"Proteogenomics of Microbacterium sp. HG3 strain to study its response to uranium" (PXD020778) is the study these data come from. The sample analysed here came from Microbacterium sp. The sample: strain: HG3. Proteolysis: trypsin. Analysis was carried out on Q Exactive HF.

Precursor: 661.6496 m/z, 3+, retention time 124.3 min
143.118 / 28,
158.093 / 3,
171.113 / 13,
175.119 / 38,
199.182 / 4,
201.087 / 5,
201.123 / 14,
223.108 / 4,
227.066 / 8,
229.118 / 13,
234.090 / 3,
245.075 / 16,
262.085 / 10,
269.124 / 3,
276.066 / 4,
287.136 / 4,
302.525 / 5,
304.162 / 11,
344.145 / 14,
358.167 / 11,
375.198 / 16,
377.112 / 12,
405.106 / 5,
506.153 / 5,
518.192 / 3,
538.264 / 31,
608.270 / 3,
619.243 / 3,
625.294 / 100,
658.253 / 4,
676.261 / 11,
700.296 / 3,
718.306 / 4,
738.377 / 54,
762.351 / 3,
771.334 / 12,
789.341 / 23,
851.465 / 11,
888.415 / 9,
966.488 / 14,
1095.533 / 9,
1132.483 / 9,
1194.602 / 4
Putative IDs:
  AVTC(+57.02)DEIVEDLLSYAER (99%)
Modifications: carbamidomethylation on C4
Calculated monoisotopic mass: 1981.9303 Da
Cleavages seen: 12 of 16
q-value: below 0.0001
Neutral mass: 1981.927 Da
Identified fragments:
175.119  y1
304.162  y2
375.198  y3
538.264  y4
625.294  y5
738.377  y6
851.465  y7
966.488  y8
1095.533  y9
1194.602  y10
171.113  b2
676.261  b6
789.341  b7
888.415  b8
1132.483  b10
158.093  y1-NH3
287.136  y2-NH3
608.270  y5-NH3
658.253  b6-H2O
771.334  b7-H2O
143.118  a2
201.087  internal AE
201.123  internal VT
227.066  internal DE-H2O
229.118  internal VE
234.090  internal TC(+57.02)-CO
245.075  internal DE
262.085  internal TC(+57.02)
276.066  internal C(+57.02)D
344.145  internal VED
377.112  internal TC(+57.02)D
405.106  internal C(+57.02)DE
506.153  internal TC(+57.02)DE
518.192  internal C(+57.02)DEI